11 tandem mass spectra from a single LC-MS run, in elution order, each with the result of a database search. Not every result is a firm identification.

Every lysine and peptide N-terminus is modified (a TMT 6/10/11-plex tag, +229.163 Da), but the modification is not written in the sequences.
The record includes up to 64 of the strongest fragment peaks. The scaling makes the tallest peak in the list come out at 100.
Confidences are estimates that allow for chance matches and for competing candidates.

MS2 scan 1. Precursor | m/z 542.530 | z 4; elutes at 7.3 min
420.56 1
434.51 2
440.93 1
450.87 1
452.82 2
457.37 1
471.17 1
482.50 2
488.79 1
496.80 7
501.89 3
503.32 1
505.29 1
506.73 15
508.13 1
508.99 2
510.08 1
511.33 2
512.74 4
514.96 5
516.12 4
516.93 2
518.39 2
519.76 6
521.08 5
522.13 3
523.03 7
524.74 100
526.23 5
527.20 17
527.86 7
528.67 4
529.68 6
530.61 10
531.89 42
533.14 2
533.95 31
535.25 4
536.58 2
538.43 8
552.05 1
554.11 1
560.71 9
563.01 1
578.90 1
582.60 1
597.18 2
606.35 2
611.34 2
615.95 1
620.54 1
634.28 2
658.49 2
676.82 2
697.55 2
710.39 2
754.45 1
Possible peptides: none found
Precursor neutral mass: 2166.091 Da

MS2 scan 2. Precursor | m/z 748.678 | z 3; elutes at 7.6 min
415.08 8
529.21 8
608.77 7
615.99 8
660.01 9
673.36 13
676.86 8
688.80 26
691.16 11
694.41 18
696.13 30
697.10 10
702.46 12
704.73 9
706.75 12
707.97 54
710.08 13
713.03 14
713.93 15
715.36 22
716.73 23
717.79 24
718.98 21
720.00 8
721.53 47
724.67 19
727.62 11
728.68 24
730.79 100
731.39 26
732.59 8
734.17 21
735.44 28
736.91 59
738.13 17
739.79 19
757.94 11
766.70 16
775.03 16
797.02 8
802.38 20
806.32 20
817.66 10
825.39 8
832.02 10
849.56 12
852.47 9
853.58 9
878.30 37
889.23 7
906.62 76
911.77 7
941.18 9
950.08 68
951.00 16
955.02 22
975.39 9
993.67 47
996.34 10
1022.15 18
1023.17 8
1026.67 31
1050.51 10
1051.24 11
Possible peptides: none found
Precursor neutral mass: 2243.012 Da

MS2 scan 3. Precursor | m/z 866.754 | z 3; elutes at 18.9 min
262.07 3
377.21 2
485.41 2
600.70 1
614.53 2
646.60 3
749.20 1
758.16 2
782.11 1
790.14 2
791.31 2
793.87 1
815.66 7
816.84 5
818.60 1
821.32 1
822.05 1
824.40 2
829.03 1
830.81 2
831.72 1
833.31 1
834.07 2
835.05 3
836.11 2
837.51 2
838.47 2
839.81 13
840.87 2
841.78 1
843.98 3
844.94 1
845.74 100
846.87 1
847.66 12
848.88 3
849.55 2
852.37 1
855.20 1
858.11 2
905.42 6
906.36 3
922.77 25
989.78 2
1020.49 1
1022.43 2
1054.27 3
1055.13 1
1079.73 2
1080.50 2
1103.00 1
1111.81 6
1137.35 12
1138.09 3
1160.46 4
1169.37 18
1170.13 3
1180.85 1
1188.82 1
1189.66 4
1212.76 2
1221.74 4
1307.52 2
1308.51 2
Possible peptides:
1. GLKM[Oxidation]EEEGTEDNGLEDDSR (leaning)
Precursor neutral mass: 2597.240 Da
Peak labels:
262.07 3 y2
377.21 2 ?
485.41 2 ?
600.70 1 ?
614.53 2 ?
646.60 3 b7^2
749.20 1 ?
758.16 2 ?
782.11 1 ?
790.14 2 b10^2
791.31 2 ?
793.87 1 ?
815.66 7 ?
816.84 5 ?
818.60 1 ?
821.32 1 ?
822.05 1 ?
824.40 2 ?
829.03 1 ?
830.81 2 ?
831.72 1 ?
833.31 1 ?
834.07 2 ?
835.05 3 ?
836.11 2 ?
837.51 2 ?
838.47 2 b11-H2O^2
839.81 13 y15-NH3^2
840.87 2 ?
841.78 1 ?
843.98 3 ?
844.94 1 ?
845.74 100 ?
846.87 1 ?
847.66 12 b11^2
848.88 3 ?
849.55 2 ?
852.37 1 ?
855.20 1 ?
858.11 2 ?
905.42 6 y8
906.36 3 y8+i
922.77 25 ?
989.78 2 b14^2
1020.49 1 ?
1022.43 2 ?
1054.27 3 b15^2
1055.13 1 ?
1079.73 2 ?
1080.50 2 ?
1103.00 1 ?
1111.81 6 b16^2
1137.35 12 ?
1138.09 3 ?
1160.46 4 ?
1169.37 18 b17^2
1170.13 3 ?
1180.85 1 ?
1188.82 1 ?
1189.66 4 ?
1212.76 2 b18^2
1221.74 4 ?
1307.52 2 ?
1308.51 2 ?

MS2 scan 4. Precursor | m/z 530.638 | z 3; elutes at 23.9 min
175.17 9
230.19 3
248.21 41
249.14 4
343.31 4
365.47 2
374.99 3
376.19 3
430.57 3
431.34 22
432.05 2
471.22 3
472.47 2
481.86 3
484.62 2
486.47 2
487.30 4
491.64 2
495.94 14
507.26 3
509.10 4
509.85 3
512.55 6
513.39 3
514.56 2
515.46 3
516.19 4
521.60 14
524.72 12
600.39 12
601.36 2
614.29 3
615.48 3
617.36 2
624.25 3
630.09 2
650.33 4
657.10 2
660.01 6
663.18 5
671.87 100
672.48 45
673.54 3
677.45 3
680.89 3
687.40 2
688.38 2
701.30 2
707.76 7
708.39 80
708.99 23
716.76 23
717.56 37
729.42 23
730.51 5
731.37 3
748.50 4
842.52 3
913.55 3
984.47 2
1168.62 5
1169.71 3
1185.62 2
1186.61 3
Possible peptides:
1. LQSAMTEGGVVLR (tentative)
2. TALTIEAREEAR isolated at M+1 (doubtful)
Precursor neutral mass: 1588.892 Da
Peak labels for the first candidate:
175.17 9 y1
230.19 3 ?
248.21 41 ?
249.14 4 ?
343.31 4 b1
365.47 2 ?
374.99 3 ?
376.19 3 ?
430.57 3 ?
431.34 22 b6^2
432.05 2 ?
471.22 3 b2
472.47 2 ?
481.86 3 ?
484.62 2 ?
486.47 2 y4
487.30 4 ?
491.64 2 ?
495.94 14 b7^2
507.26 3 ?
509.10 4 ?
509.85 3 ?
512.55 6 ?
513.39 3 ?
514.56 2 ?
515.46 3 ?
516.19 4 ?
521.60 14 ?
524.72 12 ?
600.39 12 y6
601.36 2 y6+i
614.29 3 ?
615.48 3 ?
617.36 2 ?
624.25 3 y12^2
630.09 2 ?
650.33 4 ?
657.10 2 ?
660.01 6 ?
663.18 5 ?
671.87 100 ?
672.48 45 ?
673.54 3 ?
677.45 3 ?
680.89 3 ?
687.40 2 ?
688.38 2 ?
701.30 2 ?
707.76 7 ?
708.39 80 b12^2
708.99 23 ?
716.76 23 ?
717.56 37 ?
729.42 23 y7
730.51 5 y7+i
731.37 3 ?
748.50 4 ?
842.52 3 ?
913.55 3 ?
984.47 2 ?
1168.62 5 ?
1169.71 3 ?
1185.62 2 ?
1186.61 3 b10-NH3

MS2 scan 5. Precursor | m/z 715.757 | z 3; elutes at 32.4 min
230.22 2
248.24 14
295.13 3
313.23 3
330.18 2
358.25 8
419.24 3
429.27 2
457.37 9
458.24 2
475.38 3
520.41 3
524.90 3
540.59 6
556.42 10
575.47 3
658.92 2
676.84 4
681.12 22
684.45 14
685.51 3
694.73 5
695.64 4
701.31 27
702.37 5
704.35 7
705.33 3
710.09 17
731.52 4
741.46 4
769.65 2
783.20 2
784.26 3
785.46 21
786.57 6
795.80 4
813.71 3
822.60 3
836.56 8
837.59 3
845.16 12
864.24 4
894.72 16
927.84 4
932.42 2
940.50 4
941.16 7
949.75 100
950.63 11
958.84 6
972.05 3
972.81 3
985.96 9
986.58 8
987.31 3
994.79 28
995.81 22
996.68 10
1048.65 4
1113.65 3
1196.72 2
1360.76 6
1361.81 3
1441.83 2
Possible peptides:
1. GPDGKAIVEFLSNLAR (tentative)
Precursor neutral mass: 2144.249 Da
Peak labels:
230.22 2 ?
248.24 14 ?
295.13 3 ?
313.23 3 ?
330.18 2 ?
358.25 8 ?
419.24 3 ?
429.27 2 ?
457.37 9 b5^2
458.24 2 ?
475.38 3 y8^2
520.41 3 ?
524.90 3 ?
540.59 6 ?
556.42 10 b4
575.47 3 ?
658.92 2 ?
676.84 4 ?
681.12 22 ?
684.45 14 ?
685.51 3 ?
694.73 5 ?
695.64 4 ?
701.31 27 ?
702.37 5 ?
704.35 7 ?
705.33 3 ?
710.09 17 precursor-H2O^3
731.52 4 ?
741.46 4 ?
769.65 2 ?
783.20 2 ?
784.26 3 ?
785.46 21 ?
786.57 6 ?
795.80 4 ?
813.71 3 ?
822.60 3 ?
836.56 8 ?
837.59 3 ?
845.16 12 ?
864.24 4 ?
894.72 16 ?
927.84 4 ?
932.42 2 ?
940.50 4 ?
941.16 7 ?
949.75 100 y8
950.63 11 ?
958.84 6 ?
972.05 3 ?
972.81 3 ?
985.96 9 b15^2
986.58 8 ?
987.31 3 ?
994.79 28 ?
995.81 22 ?
996.68 10 ?
1048.65 4 y9
1113.65 3 ?
1196.72 2 b8
1360.76 6 ?
1361.81 3 ?
1441.83 2 ?

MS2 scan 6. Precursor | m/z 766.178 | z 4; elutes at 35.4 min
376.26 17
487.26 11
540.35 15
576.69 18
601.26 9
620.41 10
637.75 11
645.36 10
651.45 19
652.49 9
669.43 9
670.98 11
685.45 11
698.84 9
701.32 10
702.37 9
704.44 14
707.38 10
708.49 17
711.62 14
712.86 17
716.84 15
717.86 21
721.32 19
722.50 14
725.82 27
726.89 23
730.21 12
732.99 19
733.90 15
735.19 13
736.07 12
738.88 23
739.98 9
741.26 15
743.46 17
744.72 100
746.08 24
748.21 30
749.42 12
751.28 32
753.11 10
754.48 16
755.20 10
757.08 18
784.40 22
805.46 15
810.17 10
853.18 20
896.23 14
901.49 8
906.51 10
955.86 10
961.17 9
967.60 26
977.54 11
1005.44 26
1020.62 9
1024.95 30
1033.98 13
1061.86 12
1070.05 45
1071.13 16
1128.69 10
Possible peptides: unknown
Precursor neutral mass: 3060.683 Da

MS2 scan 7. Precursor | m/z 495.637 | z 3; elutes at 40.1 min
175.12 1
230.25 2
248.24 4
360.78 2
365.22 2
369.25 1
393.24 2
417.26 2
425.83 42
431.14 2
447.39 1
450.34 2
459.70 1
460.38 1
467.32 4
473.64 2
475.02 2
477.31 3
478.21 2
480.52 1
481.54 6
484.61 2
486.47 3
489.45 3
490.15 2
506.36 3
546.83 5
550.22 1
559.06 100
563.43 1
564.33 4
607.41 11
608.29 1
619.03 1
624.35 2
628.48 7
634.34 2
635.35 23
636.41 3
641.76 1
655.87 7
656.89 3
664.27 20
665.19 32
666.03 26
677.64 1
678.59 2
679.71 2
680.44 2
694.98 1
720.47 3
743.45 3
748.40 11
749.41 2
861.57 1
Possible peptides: unknown
Precursor neutral mass: 1483.889 Da

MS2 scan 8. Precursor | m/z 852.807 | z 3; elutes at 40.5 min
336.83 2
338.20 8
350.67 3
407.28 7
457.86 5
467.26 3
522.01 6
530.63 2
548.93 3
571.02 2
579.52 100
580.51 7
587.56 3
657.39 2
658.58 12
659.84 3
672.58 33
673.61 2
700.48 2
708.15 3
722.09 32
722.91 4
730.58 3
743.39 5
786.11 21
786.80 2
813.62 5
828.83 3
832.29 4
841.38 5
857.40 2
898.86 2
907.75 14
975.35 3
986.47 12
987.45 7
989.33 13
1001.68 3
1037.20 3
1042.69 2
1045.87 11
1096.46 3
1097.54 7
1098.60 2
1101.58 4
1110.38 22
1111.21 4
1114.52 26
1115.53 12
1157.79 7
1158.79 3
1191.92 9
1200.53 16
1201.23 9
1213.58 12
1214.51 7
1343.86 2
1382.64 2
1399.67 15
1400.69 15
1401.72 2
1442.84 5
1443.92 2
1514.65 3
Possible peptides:
1. KLLTQDWVQENYLEYR (confident)
Modified residues: only the fixed ones
Precursor neutral mass: 2555.399 Da
Peak labels:
336.83 2 ?
338.20 8 y2
350.67 3 ?
407.28 7 b3^2
457.86 5 b4^2
467.26 3 y3
522.01 6 b5^2
530.63 2 ?
548.93 3 ?
571.02 2 ?
579.52 100 b6^2
580.51 7 ?
587.56 3 b1
657.39 2 ?
658.58 12 ?
659.84 3 ?
672.58 33 a2 or b7^2
673.61 2 ?
700.48 2 ?
708.15 3 ?
722.09 32 b8^2
722.91 4 ?
730.58 3 ?
743.39 5 y5
786.11 21 b9^2
786.80 2 ?
813.62 5 b3
828.83 3 ?
832.29 4 ?
841.38 5 ?
857.40 2 y6
898.86 2 ?
907.75 14 b11^2
975.35 3 ?
986.47 12 y7
987.45 7 y7+i
989.33 13 b12^2
1001.68 3 ?
1037.20 3 ?
1042.69 2 b5
1045.87 11 b13^2
1096.46 3 ?
1097.54 7 y8-NH3
1098.60 2 y8-NH3+i
1101.58 4 ?
1110.38 22 b14^2
1111.21 4 ?
1114.52 26 y8
1115.53 12 y8+i
1157.79 7 b6
1158.79 3 b6+i
1191.92 9 b15^2
1200.53 16 ?
1201.23 9 ?
1213.58 12 y9
1214.51 7 y9+i
1343.86 2 b7
1382.64 2 y10-NH3
1399.67 15 y10
1400.69 15 y10+i
1401.72 2 ?
1442.84 5 b8
1443.92 2 b8+i
1514.65 3 y11

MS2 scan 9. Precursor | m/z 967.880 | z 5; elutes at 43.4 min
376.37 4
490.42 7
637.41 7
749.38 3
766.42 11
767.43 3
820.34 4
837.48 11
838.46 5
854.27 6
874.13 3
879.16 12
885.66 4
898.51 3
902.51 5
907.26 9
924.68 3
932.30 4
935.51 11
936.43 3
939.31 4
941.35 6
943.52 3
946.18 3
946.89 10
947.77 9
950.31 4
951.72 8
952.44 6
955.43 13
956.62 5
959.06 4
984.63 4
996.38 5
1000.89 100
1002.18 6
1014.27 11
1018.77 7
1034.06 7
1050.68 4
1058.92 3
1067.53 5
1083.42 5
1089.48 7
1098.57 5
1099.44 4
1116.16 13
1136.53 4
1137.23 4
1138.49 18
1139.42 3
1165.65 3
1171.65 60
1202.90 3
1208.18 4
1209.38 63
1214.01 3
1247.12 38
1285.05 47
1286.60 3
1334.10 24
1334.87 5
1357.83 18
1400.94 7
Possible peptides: no confident match
Precursor neutral mass: 4834.364 Da

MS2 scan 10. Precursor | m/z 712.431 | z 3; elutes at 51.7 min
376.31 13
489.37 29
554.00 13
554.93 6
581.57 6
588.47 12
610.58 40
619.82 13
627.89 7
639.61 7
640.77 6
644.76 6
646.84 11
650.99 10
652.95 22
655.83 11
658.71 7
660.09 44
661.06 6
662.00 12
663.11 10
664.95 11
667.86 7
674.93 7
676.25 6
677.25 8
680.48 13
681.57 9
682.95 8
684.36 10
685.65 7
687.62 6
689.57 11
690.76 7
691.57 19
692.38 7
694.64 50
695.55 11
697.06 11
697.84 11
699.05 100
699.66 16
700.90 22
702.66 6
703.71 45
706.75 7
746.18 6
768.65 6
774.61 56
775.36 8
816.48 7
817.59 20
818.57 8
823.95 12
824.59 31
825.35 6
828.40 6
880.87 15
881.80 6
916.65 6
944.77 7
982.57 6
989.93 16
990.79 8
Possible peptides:
1. VREIMTFLVNDVLK (fairly confident)
Modified residues: only the fixed ones
Precursor neutral mass: 2134.271 Da
Peak labels:
376.31 13 y1
489.37 29 y2
554.00 13 b7^2
554.93 6 ?
581.57 6 ?
588.47 12 y3
610.58 40 b8^2
619.82 13 ?
627.89 7 ?
639.61 7 y9^2
640.77 6 ?
644.76 6 ?
646.84 11 ?
650.99 10 b9-H2O^2
652.95 22 ?
655.83 11 ?
658.71 7 ?
660.09 44 b9^2
661.06 6 ?
662.00 12 ?
663.11 10 ?
664.95 11 ?
667.86 7 ?
674.93 7 ?
676.25 6 ?
677.25 8 ?
680.48 13 ?
681.57 9 ?
682.95 8 ?
684.36 10 ?
685.65 7 ?
687.62 6 ?
689.57 11 ?
690.76 7 ?
691.57 19 ?
692.38 7 ?
694.64 50 ?
695.55 11 ?
697.06 11 ?
697.84 11 ?
699.05 100 ?
699.66 16 ?
700.90 22 ?
702.66 6 ?
703.71 45 ?
706.75 7 ?
746.18 6 ?
768.65 6 ?
774.61 56 b11^2
775.36 8 ?
816.48 7 ?
817.59 20 y5
818.57 8 y5+i
823.95 12 b12^2
824.59 31 ?
825.35 6 ?
828.40 6 ?
880.87 15 b13^2
881.80 6 ?
916.65 6 y6
944.77 7 ?
982.57 6 ?
989.93 16 ?
990.79 8 ?

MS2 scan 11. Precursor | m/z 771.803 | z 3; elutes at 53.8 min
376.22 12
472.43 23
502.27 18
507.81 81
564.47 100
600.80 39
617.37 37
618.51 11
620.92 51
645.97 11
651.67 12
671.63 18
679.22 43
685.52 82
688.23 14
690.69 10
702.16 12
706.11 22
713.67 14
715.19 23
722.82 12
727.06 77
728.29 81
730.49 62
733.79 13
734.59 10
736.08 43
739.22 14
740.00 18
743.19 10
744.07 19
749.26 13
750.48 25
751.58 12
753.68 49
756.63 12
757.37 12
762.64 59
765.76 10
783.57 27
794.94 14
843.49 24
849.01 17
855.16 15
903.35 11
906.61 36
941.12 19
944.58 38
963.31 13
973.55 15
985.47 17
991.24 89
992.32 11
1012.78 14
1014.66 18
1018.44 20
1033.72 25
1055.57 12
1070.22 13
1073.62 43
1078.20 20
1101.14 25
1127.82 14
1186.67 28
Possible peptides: no peptide assigned
Precursor neutral mass: 2312.387 Da

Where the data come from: Sample species: Homo sapiens. Cleavage enzyme: trypsin. Instrument = Orbitrap Fusion Lumos; fragmentation = CID. Fragment tolerance: 0.5 m/z.